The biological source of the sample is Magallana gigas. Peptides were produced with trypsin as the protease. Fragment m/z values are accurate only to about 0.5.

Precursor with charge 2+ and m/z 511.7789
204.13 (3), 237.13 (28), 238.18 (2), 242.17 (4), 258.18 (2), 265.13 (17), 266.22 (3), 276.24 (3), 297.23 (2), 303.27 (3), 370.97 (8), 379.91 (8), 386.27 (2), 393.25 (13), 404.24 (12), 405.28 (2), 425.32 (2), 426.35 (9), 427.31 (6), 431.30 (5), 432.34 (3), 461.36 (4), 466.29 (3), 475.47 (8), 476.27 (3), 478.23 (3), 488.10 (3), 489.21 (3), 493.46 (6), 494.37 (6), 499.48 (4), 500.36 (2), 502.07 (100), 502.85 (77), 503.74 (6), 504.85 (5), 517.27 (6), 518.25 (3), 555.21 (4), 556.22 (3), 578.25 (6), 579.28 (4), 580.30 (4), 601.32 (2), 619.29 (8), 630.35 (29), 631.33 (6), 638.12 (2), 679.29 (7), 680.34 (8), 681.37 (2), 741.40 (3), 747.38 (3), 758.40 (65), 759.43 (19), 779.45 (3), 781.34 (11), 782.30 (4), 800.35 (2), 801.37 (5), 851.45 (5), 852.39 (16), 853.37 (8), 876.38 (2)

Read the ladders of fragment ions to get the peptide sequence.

Converting the precursor at m/z 511.7789 (2+) to neutral mass gives 1021.543 Da.

y series (read from the C-terminus; start 19.018, water plus a proton):
y2 276.24: +257.22 = a gap consistent with A + W, or C(+57.02) + P, or E + K/Q, or R + T
y3 404.24: +128.00 = K/Q
y4 517.27: +113.03 = L/I
y5 630.35: +113.08 = L/I
y6 758.40: +128.05 = K/Q
From the final y ion to the whole peptide (MH+): 264.15 = a gap consistent with T + Y

From the N-terminus, the b series, with one proton (1.007) as its origin:
b2 265.13: +264.12 = a gap consistent with T + Y
b3 393.25: +128.12 = K/Q
b5 619.29: +226.04 = a gap consistent with E + P, or L/I + L/I
b6 747.38: +128.09 = K/Q
b7 876.38: +129.00 = E
From the last b ion to the whole peptide (MH+, less water): 128.16 = K/Q

Putting the steps together: [264.12](K/Q)LL(K/Q)E(K/Q). This is not a full sequence. Mass does not tell L from I, so L stands for either.

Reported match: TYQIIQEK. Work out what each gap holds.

TY weighs 264.111, for the gap of 264.12.
The whole peptide comes to 1021.544 Da, against 1021.543 measured.

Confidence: 0.99
Identified fragments: y2 = 276.24, y3 = 404.24, y4 = 517.27, y5 = 630.35, y6 = 758.40, b2 = 265.13, b3 = 393.25, b5 = 619.29, b6 = 747.38, b7 = 876.38, y2-H2O = 258.18, y3-H2O = 386.27, y6-NH3 = 741.40, y6-H2O(2+) = 370.97, b4-NH3 = 489.21, b5-H2O = 601.32, a2 = 237.13, a4 = 478.23, y3 M+1 = 405.28, y4 M+1 = 518.25, y5 M+1 = 631.33, y6 M+1 = 759.43